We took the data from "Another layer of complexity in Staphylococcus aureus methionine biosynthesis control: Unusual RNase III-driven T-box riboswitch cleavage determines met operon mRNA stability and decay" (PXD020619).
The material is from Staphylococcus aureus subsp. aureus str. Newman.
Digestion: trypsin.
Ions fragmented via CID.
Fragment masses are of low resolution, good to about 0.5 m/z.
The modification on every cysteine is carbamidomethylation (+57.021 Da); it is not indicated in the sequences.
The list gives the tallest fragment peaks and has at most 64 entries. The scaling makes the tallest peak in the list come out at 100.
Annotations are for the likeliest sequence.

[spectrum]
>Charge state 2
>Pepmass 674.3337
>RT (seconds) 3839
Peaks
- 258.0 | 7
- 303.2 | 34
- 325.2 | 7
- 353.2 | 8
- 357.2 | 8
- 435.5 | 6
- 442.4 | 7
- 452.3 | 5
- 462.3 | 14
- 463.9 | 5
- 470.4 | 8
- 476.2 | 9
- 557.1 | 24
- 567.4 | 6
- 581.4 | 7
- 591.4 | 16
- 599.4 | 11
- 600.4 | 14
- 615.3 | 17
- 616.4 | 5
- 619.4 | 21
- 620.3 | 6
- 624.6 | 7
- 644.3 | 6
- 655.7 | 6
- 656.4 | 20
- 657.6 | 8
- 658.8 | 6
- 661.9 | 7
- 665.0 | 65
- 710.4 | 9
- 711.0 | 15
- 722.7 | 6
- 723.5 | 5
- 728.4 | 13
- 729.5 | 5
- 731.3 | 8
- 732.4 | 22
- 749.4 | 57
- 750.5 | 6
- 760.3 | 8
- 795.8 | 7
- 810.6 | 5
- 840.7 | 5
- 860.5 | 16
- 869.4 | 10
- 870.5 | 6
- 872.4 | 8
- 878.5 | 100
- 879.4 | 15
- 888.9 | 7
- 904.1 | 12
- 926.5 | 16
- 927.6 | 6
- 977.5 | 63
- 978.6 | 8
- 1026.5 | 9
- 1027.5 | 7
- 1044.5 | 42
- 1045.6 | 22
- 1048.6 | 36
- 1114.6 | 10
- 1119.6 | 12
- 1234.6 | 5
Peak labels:
476.2  y4
591.4  y5 +D
749.4  y7 +GT
878.5  y8 +E
977.5  y9 +V
1048.6  y10 +A
1119.6  y11 +A
1234.6  y12 +N[+0.9840]
470.4  b5
599.4  b6 +E
656.4  b7 +G
872.4  b9 +TD
1114.6  b11 +LE
731.3  y7-H2O
732.4  y7-NH3
860.5  y8-H2O
353.2  b4-H2O
452.3  b5-H2O
581.4  b6-H2O
442.4  a5
665.0  precursor-H2O(2+)
657.6  b7 iso1
750.5  y7 iso1
879.4  y8 iso1
978.6  y9 iso1
Candidates, best first:
1. LN[+0.9840]AAVEGTDLESK - 98%
Formula: C56H94N14O24
Theoretical neutral mass: 1346.6565 Da
Error: -2.7 ppm
Bond coverage: 10 of 12
Protein match: Superoxide dismutase [Mn/Fe] 1 (sodA, P0A0J1)
Taxon: Staphylococcus aureus
Precursor neutral mass: 1346.653 Da
Residues whose order the peaks leave open: L10-E11, S12-K13